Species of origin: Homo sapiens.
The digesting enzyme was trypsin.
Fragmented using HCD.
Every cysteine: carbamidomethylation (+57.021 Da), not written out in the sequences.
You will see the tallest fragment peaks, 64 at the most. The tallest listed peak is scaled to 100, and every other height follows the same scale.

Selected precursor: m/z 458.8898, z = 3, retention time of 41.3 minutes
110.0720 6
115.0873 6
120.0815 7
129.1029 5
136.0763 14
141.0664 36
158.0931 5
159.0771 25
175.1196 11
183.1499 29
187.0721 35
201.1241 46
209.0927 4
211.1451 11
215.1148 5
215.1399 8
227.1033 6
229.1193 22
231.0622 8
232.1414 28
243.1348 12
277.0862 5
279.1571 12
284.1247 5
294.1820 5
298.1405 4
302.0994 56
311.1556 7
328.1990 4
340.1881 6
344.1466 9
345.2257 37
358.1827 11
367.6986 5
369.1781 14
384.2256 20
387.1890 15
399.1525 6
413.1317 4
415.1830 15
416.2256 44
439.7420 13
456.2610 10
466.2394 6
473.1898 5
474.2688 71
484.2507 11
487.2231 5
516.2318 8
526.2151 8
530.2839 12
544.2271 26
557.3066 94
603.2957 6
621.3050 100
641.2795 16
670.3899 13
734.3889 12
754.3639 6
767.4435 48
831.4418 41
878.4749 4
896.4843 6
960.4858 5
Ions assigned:
175.1196,y1 +R
232.1414,y2 +G
345.2257,y3 +L
474.2688,y4 +E
621.3050,y5 +M[Oxidation]
311.1556,y5^2
734.3889,y6 +I
367.6986,y6^2
831.4418,y7 +P
416.2256,y7^2
960.4858,y8 +E
187.0721,b2 +AD
302.0994,b3 +D
415.1830,b4 +L
544.2271,b5 +E
641.2795,b6 +P
754.3639,b7 +I
158.0931,y1-NH3
215.1148,y2-NH3
328.1990,y3-NH3
456.2610,y4-H2O
557.3066,y5-CH4SO
603.2957,y5-H2O
279.1571,y5-CH4SO^2
670.3899,y6-CH4SO
767.4435,y7-CH4SO
384.2256,y7-CH4SO^2
896.4843,y8-CH4SO
526.2151,b5-H2O
159.0771,a2
387.1890,a4
516.2318,a5
183.1499,internal-PI-CO
201.1241,internal-DL-CO
209.0927,internal-EP-H2O
211.1451,internal-PI
215.1399,internal-LE-CO
227.1033,internal-EP
229.1193,internal-DL
231.0622,internal-DD
243.1348,internal-LE
277.0862,internal-M[Oxidation]E
340.1881,internal-LEP
344.1466,internal-DDL
358.1827,internal-PIM[Oxidation]
473.1898,internal-DDLE
487.2231,internal-EPIM[Oxidation]
Candidates, best first:
- ADDLEPIM[Oxidation]ELGR | 99%
PTMs: oxidation on M8
Elemental formula: C57H95N15O22S
Cleavages seen: 10 of 11
Organism: Homo sapiens
Residues the ladder does not order: A1-D2